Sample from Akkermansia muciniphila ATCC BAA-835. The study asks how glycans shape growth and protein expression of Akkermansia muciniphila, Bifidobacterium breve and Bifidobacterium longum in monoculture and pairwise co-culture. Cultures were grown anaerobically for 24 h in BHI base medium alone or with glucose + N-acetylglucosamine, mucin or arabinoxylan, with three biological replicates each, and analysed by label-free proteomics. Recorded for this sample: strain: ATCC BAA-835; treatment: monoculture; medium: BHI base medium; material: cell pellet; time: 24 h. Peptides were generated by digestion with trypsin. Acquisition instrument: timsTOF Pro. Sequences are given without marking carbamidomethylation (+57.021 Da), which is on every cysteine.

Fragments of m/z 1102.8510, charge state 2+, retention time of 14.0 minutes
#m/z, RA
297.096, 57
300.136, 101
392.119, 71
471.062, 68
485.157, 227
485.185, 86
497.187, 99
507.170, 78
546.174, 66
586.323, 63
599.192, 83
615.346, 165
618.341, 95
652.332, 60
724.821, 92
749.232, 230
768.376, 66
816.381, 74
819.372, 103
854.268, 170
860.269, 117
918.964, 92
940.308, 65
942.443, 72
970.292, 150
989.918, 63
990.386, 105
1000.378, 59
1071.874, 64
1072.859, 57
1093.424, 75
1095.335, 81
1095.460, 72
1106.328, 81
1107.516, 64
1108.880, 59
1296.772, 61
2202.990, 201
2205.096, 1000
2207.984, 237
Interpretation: SCSCGSGASDMGGMGGM(+15.99)GGMGM(+15.99)M
Est. probability: 25%
Alternative assignments: SCSCGSGASDMGGMGGM(+15.99)GGMGMM(+15.99), 15%; SCSCGSGASDMGGMGGM(+15.99)GGM(+15.99)GMM, 10%
Too few site-determining ions to place the modification firmly.
Ions assigned for the leading candidate: y2+ (297.096), y4+ (485.157), y6+ (599.192), b8-H2O+ (749.232), b9+ (854.268), y9+ (860.269)